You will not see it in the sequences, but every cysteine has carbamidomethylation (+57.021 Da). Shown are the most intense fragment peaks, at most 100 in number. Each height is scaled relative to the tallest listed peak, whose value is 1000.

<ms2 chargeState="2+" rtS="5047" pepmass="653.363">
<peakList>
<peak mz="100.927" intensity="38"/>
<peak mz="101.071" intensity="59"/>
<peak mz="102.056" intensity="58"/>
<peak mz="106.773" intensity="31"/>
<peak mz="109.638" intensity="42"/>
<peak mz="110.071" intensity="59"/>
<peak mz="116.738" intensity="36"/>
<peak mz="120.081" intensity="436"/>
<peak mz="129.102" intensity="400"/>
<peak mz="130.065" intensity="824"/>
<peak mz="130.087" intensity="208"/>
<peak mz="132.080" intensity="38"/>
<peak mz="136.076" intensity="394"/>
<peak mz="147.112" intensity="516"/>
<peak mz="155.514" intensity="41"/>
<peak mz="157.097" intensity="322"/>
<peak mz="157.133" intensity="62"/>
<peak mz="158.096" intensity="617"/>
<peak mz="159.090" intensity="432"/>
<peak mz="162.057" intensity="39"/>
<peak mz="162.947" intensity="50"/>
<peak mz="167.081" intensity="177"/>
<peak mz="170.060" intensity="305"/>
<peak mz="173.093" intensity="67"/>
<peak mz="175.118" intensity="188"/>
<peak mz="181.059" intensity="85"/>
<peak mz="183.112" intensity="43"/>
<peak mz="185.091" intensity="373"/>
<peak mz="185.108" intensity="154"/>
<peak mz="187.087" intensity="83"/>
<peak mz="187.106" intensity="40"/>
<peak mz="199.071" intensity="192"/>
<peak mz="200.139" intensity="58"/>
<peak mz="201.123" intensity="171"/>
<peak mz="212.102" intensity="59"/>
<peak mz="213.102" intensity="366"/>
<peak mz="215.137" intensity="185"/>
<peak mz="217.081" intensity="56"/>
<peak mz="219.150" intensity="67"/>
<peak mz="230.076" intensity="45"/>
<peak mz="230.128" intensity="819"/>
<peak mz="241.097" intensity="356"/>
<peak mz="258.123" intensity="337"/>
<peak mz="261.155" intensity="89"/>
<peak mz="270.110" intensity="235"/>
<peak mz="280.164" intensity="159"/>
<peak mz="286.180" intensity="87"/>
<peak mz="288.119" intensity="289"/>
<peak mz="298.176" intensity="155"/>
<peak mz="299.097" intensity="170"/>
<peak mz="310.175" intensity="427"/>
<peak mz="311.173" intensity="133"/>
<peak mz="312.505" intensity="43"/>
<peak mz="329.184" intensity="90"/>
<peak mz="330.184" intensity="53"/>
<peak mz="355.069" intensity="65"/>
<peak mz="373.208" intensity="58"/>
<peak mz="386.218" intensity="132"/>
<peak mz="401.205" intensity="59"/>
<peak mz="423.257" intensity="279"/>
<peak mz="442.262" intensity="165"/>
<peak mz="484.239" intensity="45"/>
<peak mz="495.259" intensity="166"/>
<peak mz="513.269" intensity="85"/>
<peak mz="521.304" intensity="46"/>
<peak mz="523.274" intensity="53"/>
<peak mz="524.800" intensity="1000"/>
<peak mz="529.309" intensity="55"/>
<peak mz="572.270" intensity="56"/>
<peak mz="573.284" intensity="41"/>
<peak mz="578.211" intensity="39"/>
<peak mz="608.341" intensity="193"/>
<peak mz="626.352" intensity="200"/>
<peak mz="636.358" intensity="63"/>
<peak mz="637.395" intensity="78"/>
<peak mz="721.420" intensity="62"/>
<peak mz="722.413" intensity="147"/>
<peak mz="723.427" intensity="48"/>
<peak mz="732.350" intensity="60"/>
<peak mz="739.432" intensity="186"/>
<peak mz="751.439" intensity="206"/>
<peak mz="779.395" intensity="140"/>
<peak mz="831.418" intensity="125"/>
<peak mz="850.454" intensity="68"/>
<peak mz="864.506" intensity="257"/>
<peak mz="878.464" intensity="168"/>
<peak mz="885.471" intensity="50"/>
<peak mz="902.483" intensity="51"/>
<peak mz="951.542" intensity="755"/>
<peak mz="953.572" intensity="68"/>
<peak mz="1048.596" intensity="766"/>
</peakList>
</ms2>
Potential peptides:
  WAPSLNTIIYK (high)
Mods: none | Monoisotopic mass: 1304.7129 Da | Order not fixed by the main ion series: W1-A2, T7-I8
Assigned peaks: 129.102 y1-H2O; 130.087 y1-NH3; 136.076 Y immonium; 147.112 y1; 159.090 W immonium; 230.128 a2; 258.123 b2; 280.164 internal PSL-H2O; 298.176 internal PSL; 310.175 y2; 423.257 y3; 442.262 internal LNTI; 524.800 y9++; 626.352 internal PSLNTI; 637.395 y5; 751.439 y6; 864.506 y7; 951.542 y8; 1048.596 y9

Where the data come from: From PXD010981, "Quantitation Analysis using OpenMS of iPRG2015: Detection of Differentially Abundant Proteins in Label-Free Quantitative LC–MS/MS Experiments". Origin (species): Saccharomyces cerevisiae. Benchmark study testing how statistical analysis affects the detection of differentially abundant proteins in label-free LC-MS/MS. Four samples with a constant yeast tryptic digest background were spiked with six proteins at different known amounts, and each sample was analysed in three acquisitions. This project holds the OpenMS analysis exported to mzTab. The sample: strain: S288c (ATCC 204508); material: tryptic digest of whole cells with spiked-in protein digests; spike-in mixture: sample 1. The peptides come from proteins digested with trypsin. Setup: Q Exactive, HCD.